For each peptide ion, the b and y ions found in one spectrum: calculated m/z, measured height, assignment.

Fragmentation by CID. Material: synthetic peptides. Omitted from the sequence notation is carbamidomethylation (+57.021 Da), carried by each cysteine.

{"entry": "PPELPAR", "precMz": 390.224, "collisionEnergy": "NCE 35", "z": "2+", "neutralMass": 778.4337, "moz": [175.1190,195.1128,246.1561,293.1714,324.1554,341.6978,343.2088,437.2395,456.2929,534.2922,585.3355,605.3293,682.3882], "i": [3,2,1,1,3,100,9,3,11,1,12,3,32], "annotation": ["y_1","b_2","y_2","y_5^2+","b_3","y_6^2+","y_3","b_4","y_4","b_5","y_5","b_6","y_6"]}

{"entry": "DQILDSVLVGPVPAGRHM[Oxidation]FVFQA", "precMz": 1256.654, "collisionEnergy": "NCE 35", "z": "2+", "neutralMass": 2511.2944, "moz": [357.1768,365.1819,464.2504,470.2609,585.2878,611.3188,672.3199,688.3506,758.3542,765.3878,771.3883,809.4516,871.4640,877.9810,884.4724,895.4131,920.9982,951.4987,964.5142,983.5408,1022.0276,1025.0330,1040.5623,1051.5142,1074.5671,1078.5697,1108.5356,1135.1117,1137.6150,1148.1013,1199.1410,1212.1306,1236.6835,1276.6255,1333.7362,1375.6940,1404.7733,1461.7948,1472.7467,1529.7682,1617.8959,1628.8365,1741.9207,1754.9548,1840.9890,1901.9902,1928.0211], "i": [2,1,1,4,6,2,3,1,2,5,12,1,6,3,22,4,9,8,50,21,4,9,7,3,48,8,16,6,4,32,12,14,3,42,1,1,1,1,29,100,7,20,14,9,2,2,2], "annotation": ["b_3","y_3","y_4","b_4","b_5","y_5","b_6","y_12^2+","y_6","y_14^2+","b_7","b_16^2+","y_16^2+","b_17^2+","b_8","y_7","y_17^2+","b_18^2+","y_18^2+","b_9","y_19^2+","b_19^2+","b_10","y_8","b_20^2+","y_20^2+","y_9","y_21^2+","b_11","b_21^2+","y_22^2+","b_22^2+","b_12","y_11","b_13","y_12","b_14","b_15","y_13","y_14","b_16","y_15","y_16","b_17","y_17","b_18","y_18"]}

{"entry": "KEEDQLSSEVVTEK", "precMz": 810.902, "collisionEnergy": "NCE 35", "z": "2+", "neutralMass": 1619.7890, "moz": [258.1448,276.1554,377.2031,387.1874,415.6982,459.2142,476.2715,496.2690,502.2144,523.7355,560.2982,573.2697,575.3399,622.8039,630.2729,673.3277,682.3330,704.3825,737.8490,743.3570,746.8543,791.4146,830.3890,878.4465,917.4211,991.5306,1046.4636,1119.5892,1145.5321,1234.6161,1244.6005,1345.6482,1363.6587,1474.6908,1492.7013], "i": [8,3,46,8,2,1,27,1,57,2,1,4,24,1,6,3,2,9,3,35,4,36,9,100,5,52,22,90,36,28,58,21,36,25,38], "annotation": ["b_2","y_2","y_3","b_3","b_7^2+","b_8^2+","y_4","y_9^2+","b_4","b_9^2+","y_10^2+","b_10^2+","y_5","b_11^2+","b_5","b_12^2+","y_12^2+","y_6","b_13^2+","b_6","y_13^2+","y_7","b_7","y_8","b_8","y_9","b_9","y_10","b_10","y_11","b_11","b_12","y_12","b_13","y_13"]}

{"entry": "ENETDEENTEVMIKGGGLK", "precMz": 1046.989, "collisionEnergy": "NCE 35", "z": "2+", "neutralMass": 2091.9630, "moz": [373.1354,374.2398,431.2613,451.7782,474.1831,516.2995,559.3562,589.2100,623.8448,672.4403,688.3661,718.2526,803.4808,810.4009,847.2952,860.3726,902.5492,917.3940,961.3381,973.9360,982.4675,1031.5918,1062.3859,1132.6394,1191.4283,1246.6824,1290.4968,1375.7250,1421.5374,1504.7676,1534.6213,1619.7946,1662.7163,1719.7378,1720.8422,1833.7808,1849.8848,1946.8647,1963.9277], "i": [3,2,1,1,5,2,10,3,3,6,3,21,7,5,3,2,19,9,31,5,12,8,4,84,8,100,8,3,46,1,1,1,1,3,1,2,1,4,1], "annotation": ["b_3","y_4","y_5","y_9^2+","b_4","y_10^2+","y_6","b_5","y_12^2+","y_7","y_13^2+","b_6","y_8","y_15^2+","b_7","b_15^2+","y_9","b_17^2+","b_8","b_18^2+","y_18^2+","y_10","b_9","y_11","b_10","y_12","b_11","y_13","b_12","y_14","b_13","y_15","b_14","b_15","y_16","b_17","y_17","b_18","y_18"]}

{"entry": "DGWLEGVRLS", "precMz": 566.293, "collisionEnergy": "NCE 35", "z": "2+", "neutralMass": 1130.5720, "moz": [173.0557,219.1339,266.1661,330.6874,359.1350,375.2350,387.2294,457.2299,472.2191,474.3035,480.2691,508.7798,513.7720,531.3250,601.2617,658.2831,660.3675,757.3515,773.4516,913.4526,959.5309,1016.5524,1026.5367], "i": [1,13,1,1,70,100,1,52,41,15,19,3,70,100,47,9,95,63,89,48,1,1,5], "annotation": ["b_2","y_2","y_5^2+","y_6^2+","b_3","y_3","y_7^2+","b_8^2+","b_4","y_4","y_8^2+","y_9^2+","b_9^2+","y_5","b_5","b_6","y_6","b_7","y_7","b_8","y_8","y_9","b_9"]}

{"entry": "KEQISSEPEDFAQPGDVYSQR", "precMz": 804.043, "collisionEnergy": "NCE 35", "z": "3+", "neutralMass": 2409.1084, "moz": [250.1474,258.1448,277.1401,303.1775,337.1794,384.1878,386.2034,390.2096,412.6985,450.2271,461.2249,499.2875,525.2542,553.2729,560.7727,572.2618,586.3195,634.3069,645.7961,652.3413,673.3515,681.3146,691.8204,745.3439,756.3417,767.3682,793.8703,804.8681,822.3810,824.3897,869.3893,879.8945,899.4469,912.9054,921.4424,929.4287,956.4214,1010.9604,1028.4895,1049.5011,1054.4763,1118.5056,1120.5382,1141.5140,1143.5165,1267.6066,1290.5848,1361.6219,1382.6335,1489.6805,1608.7289], "i": [1,2,1,1,1,1,1,6,1,1,31,7,6,14,4,2,3,3,9,7,7,19,1,84,1,5,4,1,1,8,1,5,1,2,100,12,4,10,3,13,2,3,4,1,3,1,3,7,1,15,1], "annotation": ["b_4^2+","b_2","y_4^2+","y_2","b_6^2+","y_6^2+","b_3","y_3","y_7^2+","b_8^2+","y_8^2+","b_4","y_9^2+","y_4","y_10^2+","b_10^2+","b_5","y_11^2+","b_11^2+","y_5","b_6","b_12^2+","y_12^2+","b_13^2+","y_13^2+","y_6","b_14^2+","y_14^2+","b_15^2+","y_7","y_15^2+","b_16^2+","b_8","y_16^2+","y_8","b_17^2+","y_17^2+","b_18^2+","b_9","y_9","b_19^2+","b_20^2+","y_10","y_20^2+","b_10","y_11","b_11","b_12","y_12","b_13","y_14"]}